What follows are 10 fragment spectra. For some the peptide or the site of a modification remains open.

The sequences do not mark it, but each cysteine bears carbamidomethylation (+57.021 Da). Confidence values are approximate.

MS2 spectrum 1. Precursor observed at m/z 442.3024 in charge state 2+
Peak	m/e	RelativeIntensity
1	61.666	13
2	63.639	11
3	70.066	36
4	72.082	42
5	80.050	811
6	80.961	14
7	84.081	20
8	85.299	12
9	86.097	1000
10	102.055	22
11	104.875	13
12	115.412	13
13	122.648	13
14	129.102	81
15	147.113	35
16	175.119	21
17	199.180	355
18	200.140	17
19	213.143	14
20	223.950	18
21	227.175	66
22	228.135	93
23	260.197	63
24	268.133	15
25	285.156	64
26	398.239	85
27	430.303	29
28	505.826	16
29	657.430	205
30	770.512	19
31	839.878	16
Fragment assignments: [(147.113, "y1 +K"), (260.197, "y2 +I"), (430.303, "y4 +GL"), (657.430, "y6 +NI"), (770.512, "y7 +I"), (227.175, "b2 +LI"), (129.102, "y1-H2O"), (199.180, "a2"), (200.140, "IN-CO internal"), (228.135, "IN internal"), (285.156, "NIG internal"), (398.239, "INIG internal"), (84.081, "immonium K-NH3"), (86.097, "immonium L/I")]
Leading candidate: LINIGLIK
Confidence: probable

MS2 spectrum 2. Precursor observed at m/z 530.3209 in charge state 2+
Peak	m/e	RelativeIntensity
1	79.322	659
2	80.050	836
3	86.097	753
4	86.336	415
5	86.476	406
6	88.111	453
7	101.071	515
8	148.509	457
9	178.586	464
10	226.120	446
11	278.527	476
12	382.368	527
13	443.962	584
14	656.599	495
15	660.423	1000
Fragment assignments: [(660.423, "y5"), (86.097, "immonium L/I"), (101.071, "immonium Q")]
Leading candidate: ASQLMLIRK
Confidence: possible

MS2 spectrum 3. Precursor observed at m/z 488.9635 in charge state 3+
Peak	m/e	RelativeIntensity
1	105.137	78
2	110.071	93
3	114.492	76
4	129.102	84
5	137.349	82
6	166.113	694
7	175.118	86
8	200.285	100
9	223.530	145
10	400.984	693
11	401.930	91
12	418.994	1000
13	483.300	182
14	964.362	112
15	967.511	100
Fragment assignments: [(175.118, "y1 +R"), (166.113, "y2^2 +R"), (483.300, "b5")]
Leading candidate: RGGVIPVIVQDRR
Confidence: probable

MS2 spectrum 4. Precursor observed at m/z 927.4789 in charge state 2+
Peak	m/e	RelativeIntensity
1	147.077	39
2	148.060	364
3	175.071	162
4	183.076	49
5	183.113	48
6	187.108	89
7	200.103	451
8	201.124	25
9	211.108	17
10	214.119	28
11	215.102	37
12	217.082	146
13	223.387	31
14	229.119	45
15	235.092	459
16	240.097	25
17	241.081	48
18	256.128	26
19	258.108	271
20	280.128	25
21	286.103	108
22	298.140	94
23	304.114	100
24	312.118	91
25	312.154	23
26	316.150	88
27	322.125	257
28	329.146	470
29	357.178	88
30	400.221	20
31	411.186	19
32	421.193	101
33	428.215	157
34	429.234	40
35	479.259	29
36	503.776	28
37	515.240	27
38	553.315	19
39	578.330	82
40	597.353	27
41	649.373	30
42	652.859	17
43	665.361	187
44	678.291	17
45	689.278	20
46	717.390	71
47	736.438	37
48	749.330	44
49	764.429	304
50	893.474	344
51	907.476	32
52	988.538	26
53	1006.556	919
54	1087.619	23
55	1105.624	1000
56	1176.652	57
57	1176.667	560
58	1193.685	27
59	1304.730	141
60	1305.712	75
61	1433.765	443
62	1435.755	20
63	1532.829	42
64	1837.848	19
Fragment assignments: [(148.060, "y1 +E"), (235.092, "y2 +S"), (322.125, "y3 +S"), (421.193, "y4 +V"), (678.291, "y6 +QE"), (749.330, "y7 +A"), (215.102, "b2 +VD"), (316.150, "b3 +T"), (429.234, "b4 +L"), (665.361, "b6 +VH"), (764.429, "b7 +V"), (893.474, "b8 +E"), (1006.556, "b9 +L"), (503.776, "b9^2"), (1105.624, "b10 +V"), (553.315, "b10^2"), (1176.667, "b11 +A"), (1304.730, "b12 +Q"), (652.859, "b12^2"), (1433.765, "b13 +E"), (717.390, "b13^2"), (1532.829, "b14 +V"), (217.082, "y2-H2O"), (304.114, "y3-H2O"), (298.140, "b3-H2O"), (988.538, "b9-H2O"), (1087.619, "b10-H2O"), (187.108, "a2"), (736.438, "a7"), (147.077, "SS-CO internal"), (175.071, "SS internal"), (200.103, "AQ internal"), (201.124, "VE-CO internal"), (211.108, "VE-H2O internal"), (229.119, "VE internal"), (240.097, "QE-H2O internal"), (258.108, "QE internal"), (329.146, "AQE internal"), (357.178, "QEV internal"), (428.215, "VAQE internal"), (479.259, "HVEL internal")]
Leading candidate: VDTLVHVELVAQEVSSE
Confidence: confident

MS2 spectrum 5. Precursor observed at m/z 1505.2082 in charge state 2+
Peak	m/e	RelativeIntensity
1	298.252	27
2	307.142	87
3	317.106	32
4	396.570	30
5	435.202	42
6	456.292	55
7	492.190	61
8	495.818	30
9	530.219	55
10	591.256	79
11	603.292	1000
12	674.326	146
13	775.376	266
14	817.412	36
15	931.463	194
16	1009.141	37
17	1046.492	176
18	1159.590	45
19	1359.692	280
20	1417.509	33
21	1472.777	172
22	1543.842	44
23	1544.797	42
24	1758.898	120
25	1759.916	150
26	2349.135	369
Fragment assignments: [(307.142, "y2 +CK"), (435.202, "y3 +Q"), (603.292, "y5 +PA"), (674.326, "y6 +A"), (775.376, "y7 +T"), (931.463, "y9 +GV"), (1046.492, "y10 +D"), (1159.590, "y11 +L"), (1359.692, "y13 +SL"), (1472.777, "y14 +L"), (1758.898, "y17 +SQA"), (2349.135, "y22"), (530.219, "b5"), (317.106, "NDS internal"), (492.190, "PAYC internal"), (591.256, "PAYCV internal"), (1759.916, "y17+i")]
Leading candidate: NVNDSMPAYCVSQALSLLDGVTAPAQCK
Confidence: confident

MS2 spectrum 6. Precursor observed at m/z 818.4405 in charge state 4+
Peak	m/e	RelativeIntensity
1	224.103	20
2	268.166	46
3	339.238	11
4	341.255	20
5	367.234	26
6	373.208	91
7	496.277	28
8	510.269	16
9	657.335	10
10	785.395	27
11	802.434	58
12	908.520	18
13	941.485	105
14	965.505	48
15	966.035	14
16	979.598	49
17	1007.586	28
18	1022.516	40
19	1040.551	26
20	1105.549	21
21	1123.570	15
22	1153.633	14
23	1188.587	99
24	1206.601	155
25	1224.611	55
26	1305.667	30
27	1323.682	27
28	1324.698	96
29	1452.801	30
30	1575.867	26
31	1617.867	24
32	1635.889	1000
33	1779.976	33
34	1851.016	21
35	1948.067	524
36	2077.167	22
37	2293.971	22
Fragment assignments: [(373.208, "y3 +PEK"), (510.269, "y4 +H"), (657.335, "y5 +F"), (785.395, "y6 +Q"), (941.485, "y8 +GV"), (1040.551, "y9 +V"), (1153.633, "y10 +L"), (1324.698, "y12 +GN"), (1452.801, "y13 +K"), (1779.976, "y16 +VVE"), (1851.016, "y17 +A"), (1948.067, "y18 +P"), (341.255, "b3 +KLV"), (802.434, "b8"), (1022.516, "b10 +YG"), (1123.570, "b11 +T"), (1224.611, "b12 +T"), (1323.682, "b13 +V"), (1105.549, "b11-H2O"), (1206.601, "b12-H2O"), (1305.667, "b13-H2O"), (268.166, "VPA internal"), (367.234, "VPAV internal"), (496.277, "PAVVE internal")]
Leading candidate: KLVTASSDYGTTVPAVVEKGNLVGVQFHPEK
Confidence: confident

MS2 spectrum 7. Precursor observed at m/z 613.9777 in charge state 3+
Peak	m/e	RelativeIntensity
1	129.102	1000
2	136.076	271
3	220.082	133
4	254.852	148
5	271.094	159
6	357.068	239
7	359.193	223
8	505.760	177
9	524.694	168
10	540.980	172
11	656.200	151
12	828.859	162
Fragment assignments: [(359.193, "y3 +PDK"), (129.102, "y1-H2O"), (136.076, "immonium Y")]
Leading candidate: KGFYFVAPDRHYPDK
Confidence: possible

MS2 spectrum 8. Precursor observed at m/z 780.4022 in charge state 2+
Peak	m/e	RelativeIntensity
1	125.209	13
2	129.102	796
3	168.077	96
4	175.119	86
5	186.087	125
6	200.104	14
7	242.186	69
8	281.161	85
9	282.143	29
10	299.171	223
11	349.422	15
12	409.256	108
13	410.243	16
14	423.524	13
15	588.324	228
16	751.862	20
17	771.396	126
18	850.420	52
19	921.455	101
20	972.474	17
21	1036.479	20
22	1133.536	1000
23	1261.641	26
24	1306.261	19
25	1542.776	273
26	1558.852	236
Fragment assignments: [(175.119, "y1 +R"), (588.324, "y4 +YHL"), (850.420, "y6 +FD"), (921.455, "y7 +A"), (1036.479, "y8 +D"), (1133.536, "y9 +P"), (1261.641, "y10 +K"), (186.087, "b2 +QG"), (299.171, "b3 +L"), (972.474, "b9"), (168.077, "b2-H2O"), (281.161, "b3-H2O"), (282.143, "b3-NH3"), (409.256, "b4-H2O"), (410.243, "b4-NH3"), (771.396, "precursor-H2O^2"), (242.186, "LK internal")]
Leading candidate: QGLKPDAFDYHLR
Confidence: confident

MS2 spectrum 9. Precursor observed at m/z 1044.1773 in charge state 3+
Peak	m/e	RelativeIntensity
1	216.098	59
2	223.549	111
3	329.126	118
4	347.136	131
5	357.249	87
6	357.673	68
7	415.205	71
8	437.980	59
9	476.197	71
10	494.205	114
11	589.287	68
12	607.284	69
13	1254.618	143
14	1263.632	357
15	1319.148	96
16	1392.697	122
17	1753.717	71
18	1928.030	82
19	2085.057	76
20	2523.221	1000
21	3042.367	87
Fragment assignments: [(1319.148, "y22^2"), (1392.697, "y23^2 +F"), (216.098, "b3 +GGT"), (347.136, "b4 +M"), (494.205, "b5 +F"), (607.284, "b6 +I"), (329.126, "b4-H2O"), (476.197, "b5-H2O"), (589.287, "b6-H2O")]
Leading candidate: GGTMFIPSFSVERAQEIACVLEHYNFK
Confidence: possible

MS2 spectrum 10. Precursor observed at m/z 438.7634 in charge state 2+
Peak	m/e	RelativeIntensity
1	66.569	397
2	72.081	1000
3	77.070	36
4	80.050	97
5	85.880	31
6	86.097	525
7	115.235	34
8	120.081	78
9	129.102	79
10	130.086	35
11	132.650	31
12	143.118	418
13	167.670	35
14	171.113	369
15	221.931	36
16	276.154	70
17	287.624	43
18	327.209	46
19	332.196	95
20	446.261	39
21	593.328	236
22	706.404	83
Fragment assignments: [(276.154, "y2 +EK"), (446.261, "y4 +AV"), (593.328, "y5 +F"), (706.404, "y6 +L"), (171.113, "b2 +VA"), (129.102, "y1-H2O"), (130.086, "y1-NH3"), (143.118, "a2"), (332.196, "ALF internal"), (72.081, "immonium V"), (86.097, "immonium L/I"), (120.081, "immonium F")]
Leading candidate: VALFAVEK
Confidence: confident

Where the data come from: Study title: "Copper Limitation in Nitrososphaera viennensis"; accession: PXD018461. The sample comes from Nitrososphaera viennensis EN76. The enzyme used for digestion was trypsin. Data were collected on Q Exactive Plus. Note that fragments of known charge are reported as if singly charged.